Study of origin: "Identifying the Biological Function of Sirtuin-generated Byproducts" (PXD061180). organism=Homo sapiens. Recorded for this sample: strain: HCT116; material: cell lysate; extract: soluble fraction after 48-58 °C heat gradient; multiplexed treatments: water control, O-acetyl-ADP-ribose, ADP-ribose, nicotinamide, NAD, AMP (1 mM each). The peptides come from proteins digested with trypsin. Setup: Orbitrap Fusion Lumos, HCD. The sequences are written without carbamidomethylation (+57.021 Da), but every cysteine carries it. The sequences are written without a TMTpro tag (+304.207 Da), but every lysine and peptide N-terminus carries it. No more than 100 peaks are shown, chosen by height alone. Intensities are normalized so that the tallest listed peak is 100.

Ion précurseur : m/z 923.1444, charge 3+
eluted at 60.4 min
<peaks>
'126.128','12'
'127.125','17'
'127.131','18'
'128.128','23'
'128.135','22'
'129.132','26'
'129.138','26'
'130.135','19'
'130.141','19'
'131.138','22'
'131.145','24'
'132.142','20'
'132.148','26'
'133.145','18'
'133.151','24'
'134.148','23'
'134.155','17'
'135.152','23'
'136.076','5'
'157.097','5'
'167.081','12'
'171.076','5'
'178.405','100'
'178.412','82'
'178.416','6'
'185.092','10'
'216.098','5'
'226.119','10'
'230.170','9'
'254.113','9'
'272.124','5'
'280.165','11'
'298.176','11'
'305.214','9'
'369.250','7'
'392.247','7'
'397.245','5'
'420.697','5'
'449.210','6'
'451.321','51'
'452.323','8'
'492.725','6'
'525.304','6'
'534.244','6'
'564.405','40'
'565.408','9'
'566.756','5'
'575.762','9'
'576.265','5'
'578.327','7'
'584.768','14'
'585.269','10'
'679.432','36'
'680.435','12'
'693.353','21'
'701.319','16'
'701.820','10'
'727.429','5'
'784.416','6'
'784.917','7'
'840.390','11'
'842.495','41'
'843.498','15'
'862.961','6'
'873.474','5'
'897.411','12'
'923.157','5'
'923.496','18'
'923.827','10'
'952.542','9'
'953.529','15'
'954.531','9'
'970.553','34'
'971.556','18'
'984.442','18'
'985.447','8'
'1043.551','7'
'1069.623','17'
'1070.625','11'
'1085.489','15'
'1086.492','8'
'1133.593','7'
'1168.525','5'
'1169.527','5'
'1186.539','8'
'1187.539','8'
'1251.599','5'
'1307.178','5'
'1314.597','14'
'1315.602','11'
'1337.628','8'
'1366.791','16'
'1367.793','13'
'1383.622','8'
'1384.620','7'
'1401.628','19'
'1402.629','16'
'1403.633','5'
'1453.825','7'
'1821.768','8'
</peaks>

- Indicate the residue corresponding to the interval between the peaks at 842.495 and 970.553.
  Gap: 128.058 | Match: glutamine (Q) | Residue mass: 128.059

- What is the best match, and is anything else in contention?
  - SWDM[+15.9949]GSTTQSPSLVQYDLK [almost certain]

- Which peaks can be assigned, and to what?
  126.128 is tag reporter, 127.125 is tag reporter, 127.131 is tag reporter, 128.128 is tag reporter, 128.135 is tag reporter, 129.132 is tag reporter, 129.138 is tag reporter, 130.135 is tag reporter, 130.141 is tag reporter, 131.138 is tag reporter, 131.145 is tag reporter, 132.142 is tag reporter, 132.148 is tag reporter, 133.145 is tag reporter, 133.151 is tag reporter, 134.148 is tag reporter, 134.155 is tag reporter, 135.152 is tag reporter, 136.076 is imm(Y), 157.097 is int(SP-CO), 167.081 is int(SP-H2O), 185.092 is int(SP), 216.098 is int(QS), 254.113 is int(SPS-H2O), 272.124 is int(SPS), 280.165 is int(PSL-H2O), 298.176 is int(PSL), 305.214 is intact tag, 392.247 is b1, 397.245 is int(PSLV), 451.321 is y1, 452.323 is y1 isotope, 525.304 is int(PSLVQ), 564.405 is y2, 565.408 is y2 isotope, 578.327 is b2, 679.432 is y3, 680.435 is y3 isotope, 693.353 is b3, 840.390 is b4, 842.495 is y4, 843.498 is y4 isotope, 897.411 is b5, 952.542 is y5-H2O, 953.529 is y5-NH3, 954.531 is y5-NH3 isotope, 970.553 is y5, 971.556 is y5 isotope, 984.442 is b6, 985.447 is b6 isotope, 1069.623 is y6, 1070.625 is y6 isotope, 1085.489 is b7, 1086.492 is b7 isotope, 1168.525 is b8-H2O, 1169.527 is b8-H2O isotope, 1186.539 is b8, 1187.539 is b8 isotope, 1314.597 is b9, 1315.602 is b9 isotope, 1337.628 is b10-CH4SO, 1366.791 is y9, 1367.793 is y9 isotope, 1383.622 is b10-H2O, 1384.620 is b10-H2O isotope, 1401.628 is b10, 1402.629 is b10 isotope, 1403.633 is b10 2nd isotope, 1453.825 is y10

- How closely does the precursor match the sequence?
  Theoretical m/z = 923.1417, thus error = +3.0 ppm.